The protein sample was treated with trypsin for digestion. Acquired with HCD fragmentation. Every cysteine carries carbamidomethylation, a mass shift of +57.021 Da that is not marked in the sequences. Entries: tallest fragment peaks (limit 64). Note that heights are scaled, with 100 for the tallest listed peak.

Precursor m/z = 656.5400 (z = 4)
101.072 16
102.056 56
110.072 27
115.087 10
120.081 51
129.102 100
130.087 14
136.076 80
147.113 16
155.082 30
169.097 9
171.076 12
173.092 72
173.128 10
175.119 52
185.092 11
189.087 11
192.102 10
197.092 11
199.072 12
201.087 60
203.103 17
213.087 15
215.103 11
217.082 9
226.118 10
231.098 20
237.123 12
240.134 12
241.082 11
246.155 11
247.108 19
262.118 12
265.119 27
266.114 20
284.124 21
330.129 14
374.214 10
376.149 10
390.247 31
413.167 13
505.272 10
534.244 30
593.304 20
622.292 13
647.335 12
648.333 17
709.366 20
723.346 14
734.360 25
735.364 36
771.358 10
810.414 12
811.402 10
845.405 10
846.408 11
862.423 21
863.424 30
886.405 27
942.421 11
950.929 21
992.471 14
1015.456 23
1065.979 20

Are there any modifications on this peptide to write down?
No, nothing to report.

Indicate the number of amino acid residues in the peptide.
22 residues in total.

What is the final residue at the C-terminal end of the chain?
Arginine, symbol R.

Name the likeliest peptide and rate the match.
AEEYTEETEEREESTTGFDKSR (99%)

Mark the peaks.
175.119 y1, 390.247 y3, 505.272 y4, 169.097 y4+++, 709.366 y6, 237.123 y6+++, 810.414 y7, 771.358 y13++, 886.405 y15++, 950.929 y16++, 1015.456 y17++, 1065.979 y18++, 201.087 b2, 330.129 b3, 942.421 y16-NH3++, 173.092 a2, 102.056 imm E, 120.081 imm F, 136.076 imm Y